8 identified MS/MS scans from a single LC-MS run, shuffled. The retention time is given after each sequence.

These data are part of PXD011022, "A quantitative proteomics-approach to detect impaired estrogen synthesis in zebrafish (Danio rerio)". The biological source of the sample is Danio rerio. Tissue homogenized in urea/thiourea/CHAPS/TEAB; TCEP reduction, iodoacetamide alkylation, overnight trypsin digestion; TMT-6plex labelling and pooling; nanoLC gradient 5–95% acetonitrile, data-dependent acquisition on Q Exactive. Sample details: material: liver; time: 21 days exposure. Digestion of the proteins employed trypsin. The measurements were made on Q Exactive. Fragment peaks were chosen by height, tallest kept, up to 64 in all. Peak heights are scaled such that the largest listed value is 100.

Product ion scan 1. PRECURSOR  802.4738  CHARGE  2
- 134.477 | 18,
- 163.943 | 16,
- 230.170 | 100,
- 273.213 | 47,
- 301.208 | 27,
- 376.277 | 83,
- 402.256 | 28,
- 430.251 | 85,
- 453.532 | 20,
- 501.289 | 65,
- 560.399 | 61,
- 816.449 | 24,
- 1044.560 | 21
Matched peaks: y1 376.277; y3 560.399; b1 301.208; b2 430.251; b3 501.289; b6 816.449; b8 1044.560; a1 273.213; a2 402.256; intact tag 230.170
Top hit: [TMT6plex]-AEAPFAIDAIK[TMT6plex]
Match confidence: almost certain, 99%
Recorded at 61.8 min

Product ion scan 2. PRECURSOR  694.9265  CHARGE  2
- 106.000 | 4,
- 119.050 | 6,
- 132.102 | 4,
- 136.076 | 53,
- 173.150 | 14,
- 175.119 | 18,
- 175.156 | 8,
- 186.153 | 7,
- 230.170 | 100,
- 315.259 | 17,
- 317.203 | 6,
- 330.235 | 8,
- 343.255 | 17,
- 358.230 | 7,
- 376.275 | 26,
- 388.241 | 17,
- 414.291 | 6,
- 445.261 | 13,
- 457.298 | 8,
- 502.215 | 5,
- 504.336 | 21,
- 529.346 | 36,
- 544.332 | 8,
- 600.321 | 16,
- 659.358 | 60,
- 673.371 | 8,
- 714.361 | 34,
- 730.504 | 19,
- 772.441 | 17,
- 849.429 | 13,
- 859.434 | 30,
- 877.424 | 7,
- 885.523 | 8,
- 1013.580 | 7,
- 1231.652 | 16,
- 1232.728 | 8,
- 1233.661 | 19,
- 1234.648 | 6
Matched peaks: y1 376.275; y2 504.336; y4 730.504; b1 343.255; b2 457.298; b3 544.332; b4 659.358; b5 772.441; b6 885.523; b7 1013.580; a1 315.259; intact tag 230.170
Top hit: [TMT6plex]-LNSDILQK[TMT6plex]
Match confidence: almost certain, 99%
Recorded at 38.7 min

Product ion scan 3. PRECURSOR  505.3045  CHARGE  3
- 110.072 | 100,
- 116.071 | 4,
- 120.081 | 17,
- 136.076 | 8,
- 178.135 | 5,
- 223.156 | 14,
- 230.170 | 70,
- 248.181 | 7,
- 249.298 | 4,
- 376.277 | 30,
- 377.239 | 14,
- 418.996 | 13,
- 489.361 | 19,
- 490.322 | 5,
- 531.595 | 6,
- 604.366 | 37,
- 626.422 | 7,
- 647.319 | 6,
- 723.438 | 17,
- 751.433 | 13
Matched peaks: y1 376.277; y2 489.361; y3 626.422; b1 377.239; b2 490.322; b3 604.366; b4 751.433; a4 723.438; immonium H 110.072; immonium F 120.081; intact tag 230.170
Top hit: [TMT6plex]-FLNFHHIK[TMT6plex]
Match confidence: almost certain, 99%
Recorded at 36.9 min

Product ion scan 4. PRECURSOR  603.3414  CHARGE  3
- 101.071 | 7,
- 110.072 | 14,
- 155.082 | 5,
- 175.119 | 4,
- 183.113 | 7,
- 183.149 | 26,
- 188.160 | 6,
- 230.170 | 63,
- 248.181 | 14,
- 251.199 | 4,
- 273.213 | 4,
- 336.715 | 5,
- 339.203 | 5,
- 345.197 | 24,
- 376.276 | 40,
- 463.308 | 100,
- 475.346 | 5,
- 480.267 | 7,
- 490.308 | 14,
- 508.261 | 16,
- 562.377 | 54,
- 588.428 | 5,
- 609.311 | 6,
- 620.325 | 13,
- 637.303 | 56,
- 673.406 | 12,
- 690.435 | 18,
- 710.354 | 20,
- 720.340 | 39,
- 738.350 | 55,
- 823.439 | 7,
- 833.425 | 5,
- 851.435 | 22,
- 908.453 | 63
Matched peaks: y1 376.276; y2 463.308; y3 562.377; y4 690.435; b1 345.197; b2 508.261; b3 637.303; b4 738.350; b5 851.435; b6 908.453; y4-NH3 673.406; y4-H2O 2+ 336.715; b4-H2O 720.340; b5-H2O 833.425; a2 480.267; a3 609.311; a4 710.354; a5 823.439; GP internal 155.082; PLQ internal 339.203; immonium Q 101.071; intact tag 230.170
Top hit: [TMT6plex]-DYETLGPLQVSK[TMT6plex]
Match confidence: almost certain, 99%
Recorded at 49.1 min

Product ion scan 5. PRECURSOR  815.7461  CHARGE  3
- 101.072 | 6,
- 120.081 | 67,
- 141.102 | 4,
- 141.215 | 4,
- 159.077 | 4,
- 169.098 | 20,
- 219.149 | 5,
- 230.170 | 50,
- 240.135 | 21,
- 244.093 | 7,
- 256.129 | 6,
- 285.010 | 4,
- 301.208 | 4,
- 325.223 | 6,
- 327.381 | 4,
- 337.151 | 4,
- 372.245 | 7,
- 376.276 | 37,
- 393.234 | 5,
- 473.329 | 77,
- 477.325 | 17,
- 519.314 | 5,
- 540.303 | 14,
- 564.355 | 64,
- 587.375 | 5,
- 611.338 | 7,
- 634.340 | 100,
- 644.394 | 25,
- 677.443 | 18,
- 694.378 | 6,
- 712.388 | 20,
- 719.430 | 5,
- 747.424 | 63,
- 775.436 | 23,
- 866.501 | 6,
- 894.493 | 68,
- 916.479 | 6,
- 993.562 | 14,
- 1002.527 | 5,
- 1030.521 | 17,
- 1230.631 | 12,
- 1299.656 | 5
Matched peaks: y1 376.276; y2 477.325; y3 564.355; y4 677.443; b1 301.208; b2 372.245; b3 519.314; b4 634.340; b5 747.424; b6 894.493; b7 993.562; a5 719.430; a6 866.501; QD internal 244.093; immonium Q 101.072; immonium F 120.081; intact tag 230.170
Top hit: [TMT6plex]-AAFDIFVQDAEDGC[Carbamidomethyl]ISTK[TMT6plex]
Match confidence: almost certain, 99%
Probable co-eluting peptide: [TMT6plex]-YFATFGNLSSPAAIMGNPK[TMT6plex] [z=3] - y2 473.329; b2 540.303; y3 587.375; b3 611.338; y4 644.394; b4 712.388; y5 775.436; b6 916.479; b7 1030.521; b9 1230.631
Recorded at 103.9 min

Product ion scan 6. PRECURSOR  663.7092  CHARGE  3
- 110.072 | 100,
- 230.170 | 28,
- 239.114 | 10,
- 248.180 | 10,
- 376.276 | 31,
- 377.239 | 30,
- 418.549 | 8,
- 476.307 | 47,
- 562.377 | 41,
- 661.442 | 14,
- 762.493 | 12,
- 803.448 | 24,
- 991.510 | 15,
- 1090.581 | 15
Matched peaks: y1 376.276; y3 562.377; y4 661.442; y5 762.493; b1 377.239; b2 476.307; b5 803.448; b7 991.510; b8 1090.581; HT internal 239.114; immonium H 110.072; intact tag 230.170
Top hit: [TMT6plex]-FVPTEMGVHTVSVK[TMT6plex]
Match confidence: almost certain, 99%
Recorded at 47.8 min

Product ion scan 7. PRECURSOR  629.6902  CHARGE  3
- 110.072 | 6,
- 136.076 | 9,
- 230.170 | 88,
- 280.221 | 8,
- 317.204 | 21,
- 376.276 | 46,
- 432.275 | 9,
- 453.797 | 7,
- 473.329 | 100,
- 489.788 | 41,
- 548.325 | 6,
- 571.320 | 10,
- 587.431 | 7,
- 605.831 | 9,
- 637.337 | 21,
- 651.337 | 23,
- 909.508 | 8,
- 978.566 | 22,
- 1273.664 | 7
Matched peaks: y1 376.276; y2 473.329; y5 909.508; b1 587.431; b3 2+ 432.275; b4 978.566; b4 2+ 489.788; b5 2+ 571.320; b6 2+ 651.337; immonium Y 136.076; intact tag 230.170
Top hit: [TMT6plex]-K[TMT6plex]FEDYC[Carbamidomethyl]IPK[TMT6plex]
Match confidence: almost certain, 99%
Recorded at 36.5 min

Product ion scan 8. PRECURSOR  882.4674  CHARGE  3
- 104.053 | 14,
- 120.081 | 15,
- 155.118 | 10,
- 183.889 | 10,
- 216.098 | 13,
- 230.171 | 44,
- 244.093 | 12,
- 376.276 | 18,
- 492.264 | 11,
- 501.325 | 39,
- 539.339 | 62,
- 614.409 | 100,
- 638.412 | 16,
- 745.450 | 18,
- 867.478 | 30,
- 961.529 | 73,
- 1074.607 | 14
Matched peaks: y1 376.276; y2 539.339; y3 638.412; y5 867.478; b3 501.325; b4 614.409; b5 745.450; b7 961.529; b8 1074.607; NT internal 216.098; NE internal 244.093; immonium M 104.053; immonium F 120.081; intact tag 230.171
Top hit: [TMT6plex]-ATVLMTDINEFNTVNDVYK[TMT6plex]
Match confidence: almost certain, 99%
Recorded at 100.2 min